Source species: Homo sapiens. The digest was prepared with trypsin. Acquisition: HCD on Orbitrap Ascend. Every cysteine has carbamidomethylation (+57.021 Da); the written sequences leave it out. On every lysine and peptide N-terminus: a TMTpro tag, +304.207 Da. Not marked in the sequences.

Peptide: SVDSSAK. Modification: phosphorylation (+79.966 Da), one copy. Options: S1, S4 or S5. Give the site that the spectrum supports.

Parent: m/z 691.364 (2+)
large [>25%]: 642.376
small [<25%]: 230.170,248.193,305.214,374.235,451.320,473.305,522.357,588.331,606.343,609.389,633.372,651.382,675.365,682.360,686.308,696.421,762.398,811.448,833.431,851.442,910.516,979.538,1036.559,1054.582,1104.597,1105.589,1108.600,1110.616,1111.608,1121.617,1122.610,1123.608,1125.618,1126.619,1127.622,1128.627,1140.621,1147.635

When tested against y4 at 696.421, y5 at 811.448 and y6 at 910.516, the placement at S1 holds and the placement at S4 does not. Take y4 at 696.421, y5 at 811.448 and y6 at 910.516: this evidence fits S1 and not S5. The site turns out to be S1: S(ph)VDSSAK.

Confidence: 99%
Fragment matches: y1 = 451.320, y2 = 522.357, y3 = 609.389, y4 = 696.421, y5 = 811.448, y6 = 910.516, b3 = 686.308, b2-H3PO4 = 473.305, b3-H3PO4 = 588.331, b4-H3PO4 = 675.365, b5-H3PO4 = 762.398, b6-H3PO4 = 833.431, precursor-H3PO4²⁺ = 642.376, precursor-H2O²⁺ = 682.360, whole tag = 305.214